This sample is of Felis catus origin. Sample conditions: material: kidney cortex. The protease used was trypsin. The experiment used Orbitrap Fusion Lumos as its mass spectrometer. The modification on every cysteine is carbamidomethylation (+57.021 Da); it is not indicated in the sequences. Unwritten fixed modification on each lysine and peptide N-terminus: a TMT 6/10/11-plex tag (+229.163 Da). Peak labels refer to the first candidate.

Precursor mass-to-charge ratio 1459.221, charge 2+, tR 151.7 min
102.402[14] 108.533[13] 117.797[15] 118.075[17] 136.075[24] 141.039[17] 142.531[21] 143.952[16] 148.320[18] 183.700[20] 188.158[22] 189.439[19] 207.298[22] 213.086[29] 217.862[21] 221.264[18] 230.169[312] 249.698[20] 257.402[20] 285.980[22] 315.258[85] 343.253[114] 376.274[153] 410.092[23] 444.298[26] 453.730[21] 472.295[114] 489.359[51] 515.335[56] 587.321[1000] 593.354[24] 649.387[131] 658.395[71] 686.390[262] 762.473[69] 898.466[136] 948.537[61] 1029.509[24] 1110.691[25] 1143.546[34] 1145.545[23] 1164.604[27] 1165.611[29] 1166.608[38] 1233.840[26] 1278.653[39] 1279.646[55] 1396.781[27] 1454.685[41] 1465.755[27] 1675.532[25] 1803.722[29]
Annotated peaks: y_1 +K = 376.274 | y_2 +I = 489.359 | y_3 +C = 649.387 | y_4 +I = 762.473 | y_6 +GE = 948.537 | y_8 +SE = 1164.604 | y_9 +N = 1278.653 | b_1 +L = 343.253 | b_2 +E = 472.295 | b_3 +D = 587.321 | b_4 +V = 686.390 | b_6 +PD = 898.466 | b_7 +M = 1029.509 | b_8 +N = 1143.546 | a_1 = 315.258 | a_2 = 444.298 | a_4 = 658.395 | internal-PD = 213.086 | immonium Y = 136.075 | intact tag = 230.169 | y_8 13C = 1165.611 | y_8 13C2 = 1166.608 | y_9 13C = 1279.646
Interpretation: LEDVPDMNYFSVNSEGEICIK
Confidence: secure
PTMs: only the fixed ones; Formula: C122[13C]8H203N27[15N]2O42S2; Bonds covered: 14 of 20; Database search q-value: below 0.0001; Source protein: Long-chain-fatty-acid--CoA ligase (ACSL5, A0ABI7W132); Location: 529-549; Organism: Felis catus